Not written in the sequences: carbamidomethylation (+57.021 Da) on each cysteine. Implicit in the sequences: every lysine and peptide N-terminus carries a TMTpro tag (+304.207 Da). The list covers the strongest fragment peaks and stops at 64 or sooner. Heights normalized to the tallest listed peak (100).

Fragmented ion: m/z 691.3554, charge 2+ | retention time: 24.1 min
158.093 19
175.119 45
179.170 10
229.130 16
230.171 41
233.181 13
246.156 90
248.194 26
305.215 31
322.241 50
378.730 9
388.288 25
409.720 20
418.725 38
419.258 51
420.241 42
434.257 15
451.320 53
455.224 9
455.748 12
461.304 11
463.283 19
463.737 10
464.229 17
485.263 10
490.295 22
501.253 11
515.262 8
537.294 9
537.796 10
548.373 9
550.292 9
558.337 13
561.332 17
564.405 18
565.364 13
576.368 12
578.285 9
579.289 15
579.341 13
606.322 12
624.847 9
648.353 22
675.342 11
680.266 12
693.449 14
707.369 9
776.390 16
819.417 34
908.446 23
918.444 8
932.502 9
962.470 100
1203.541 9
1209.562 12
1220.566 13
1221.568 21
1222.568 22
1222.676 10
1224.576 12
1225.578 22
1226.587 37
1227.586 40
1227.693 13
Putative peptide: DWTSNVEAR
Confidence: 0.99
Also possible: none
Elemental formula: C53[13C]7H93N15[15N]2O20
Error: +0.3 ppm
Explained intensity: 30%
Bonds covered: 6 of 8
Protein: Tankyrase 1 binding protein 1 (Tnks1bp1, D3ZF26)
Location: 1204-1212
Order not shown by the fragments: S4-N5, V6-E7
Peak labels: y1 (175.119); y2 (246.156); y6 (675.342); y7 (776.390); y8 (962.470); b1 (420.241); b2 (606.322); b3 (707.369); b5 (908.446); y1-NH3 (158.093); y2-NH3 (229.130); intact tag (305.215)

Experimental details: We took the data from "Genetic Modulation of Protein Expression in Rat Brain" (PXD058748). The sample was sourced from Rattus norvegicus. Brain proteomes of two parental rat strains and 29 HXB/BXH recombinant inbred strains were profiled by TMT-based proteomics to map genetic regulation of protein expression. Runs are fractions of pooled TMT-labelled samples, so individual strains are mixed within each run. The sample: material: whole brain. Digestion of the proteins employed trypsin. The spectra come from Orbitrap Fusion, and fragmentation was by HCD.